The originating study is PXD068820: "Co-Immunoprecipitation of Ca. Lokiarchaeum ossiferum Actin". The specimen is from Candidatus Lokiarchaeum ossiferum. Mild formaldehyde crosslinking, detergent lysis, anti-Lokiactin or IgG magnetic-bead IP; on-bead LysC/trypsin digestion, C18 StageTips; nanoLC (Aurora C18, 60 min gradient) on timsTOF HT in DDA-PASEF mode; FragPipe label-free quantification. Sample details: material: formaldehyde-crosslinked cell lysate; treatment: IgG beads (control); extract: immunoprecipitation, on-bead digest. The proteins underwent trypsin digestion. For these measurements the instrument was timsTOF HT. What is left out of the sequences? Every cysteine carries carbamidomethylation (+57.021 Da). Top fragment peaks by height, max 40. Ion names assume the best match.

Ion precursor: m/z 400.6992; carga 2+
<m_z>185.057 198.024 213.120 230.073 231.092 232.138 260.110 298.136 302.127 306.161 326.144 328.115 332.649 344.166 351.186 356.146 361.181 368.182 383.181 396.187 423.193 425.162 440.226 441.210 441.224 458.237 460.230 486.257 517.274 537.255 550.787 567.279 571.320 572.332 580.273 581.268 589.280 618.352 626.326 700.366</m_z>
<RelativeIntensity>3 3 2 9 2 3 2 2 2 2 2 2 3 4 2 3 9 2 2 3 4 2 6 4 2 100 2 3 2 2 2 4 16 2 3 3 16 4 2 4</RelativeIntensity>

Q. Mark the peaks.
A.
  232.138 y(2)
  361.181 y(3)
  458.237 y(4)
  571.320 y(5)
  230.073 b(2)
  440.226 y(4)-H2O
  441.210 y(4)-NH3
  423.193 b(4)-NH3

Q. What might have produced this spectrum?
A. DNIPEGR
Assignment confidence: highly likely
Not ruled out: none

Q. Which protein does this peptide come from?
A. Complement C3 (C3, Q2UVX4, Bos taurus), residues 427 to 433.